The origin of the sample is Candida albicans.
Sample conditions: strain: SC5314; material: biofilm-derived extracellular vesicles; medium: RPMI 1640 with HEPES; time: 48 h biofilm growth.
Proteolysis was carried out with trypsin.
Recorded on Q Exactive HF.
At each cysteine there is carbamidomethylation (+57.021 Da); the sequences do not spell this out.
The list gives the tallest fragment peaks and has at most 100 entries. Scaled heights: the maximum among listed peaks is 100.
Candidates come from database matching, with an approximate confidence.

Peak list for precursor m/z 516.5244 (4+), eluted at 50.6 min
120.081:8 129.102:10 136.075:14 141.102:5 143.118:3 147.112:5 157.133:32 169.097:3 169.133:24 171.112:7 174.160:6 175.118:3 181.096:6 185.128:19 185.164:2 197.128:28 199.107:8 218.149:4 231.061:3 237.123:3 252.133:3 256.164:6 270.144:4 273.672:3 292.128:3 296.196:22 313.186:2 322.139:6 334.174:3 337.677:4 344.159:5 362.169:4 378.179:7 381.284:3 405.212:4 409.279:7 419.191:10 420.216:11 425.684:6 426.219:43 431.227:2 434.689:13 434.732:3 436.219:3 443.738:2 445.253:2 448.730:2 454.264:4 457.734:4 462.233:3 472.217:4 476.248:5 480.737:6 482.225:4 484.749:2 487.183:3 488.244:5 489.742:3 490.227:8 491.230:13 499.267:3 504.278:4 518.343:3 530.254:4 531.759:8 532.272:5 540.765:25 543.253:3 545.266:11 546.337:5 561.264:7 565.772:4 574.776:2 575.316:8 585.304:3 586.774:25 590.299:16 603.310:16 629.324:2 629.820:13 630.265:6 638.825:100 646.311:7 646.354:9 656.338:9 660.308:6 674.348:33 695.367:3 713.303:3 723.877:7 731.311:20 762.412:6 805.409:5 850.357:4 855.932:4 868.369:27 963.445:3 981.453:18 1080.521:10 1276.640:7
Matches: {"AIAPTYGIPVVLHTDHCAK": "99%"}
Elemental formula: C93H147N25O26S
Mass error: +0.7 ppm
Explained intensity: 77%
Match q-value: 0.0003
Protein match: Fructose-bisphosphate aldolase (FBA1, Q9URB4)
Species: Candida albicans
Stretches of unproven order: A1-I2, D15-H16
Marked peaks: 129.102: y1-H2O, 136.075: immonium Y, 141.102: int AP-CO, 143.118: int GI-CO, 147.112: y1, 157.133: a2, 169.097: int AP, 169.133: int PV-CO, 171.112: int GI, 181.096: int PT-H2O, 185.128: b2, 197.128: int PV, 199.107: int PT, 218.149: y2, 252.133: int APT-H2O, 256.164: b3, 270.144: int APT, 296.196: int PVV, 322.139: int TYG, 334.174: int YGI, 344.159: int PTY-H2O, 362.169: int PTY, 378.179: y3, 409.279: int IPVV, 419.191: int PTYG, 425.684: y7-H2O 2+, 426.219: y11 3+, 431.227: int YGIP, 434.689: y7 2+, 454.264: b5, 482.225: y8-H2O 2+, 491.230: y8 2+, 531.759: y9-H2O 2+, 532.272: int PTYGI, 540.765: y9 2+, 546.337: int PVVLH, 590.299: y10 2+, 603.310: y16 3+, 629.324: int PTYGIP, 629.820: y11-H2O 2+, 630.265: y5, 638.825: y11 2+, 646.354: a7, 656.338: b7-H2O, 674.348: b7, 695.367: y12 2+, 713.303: y6-H2O, 723.877: y13 2+, 731.311: y6, 805.409: y14 2+, 850.357: y7-H2O, 855.932: y15 2+, 868.369: y7, 963.445: y8-H2O, 981.453: y8, 1080.521: y9, 1276.640: y11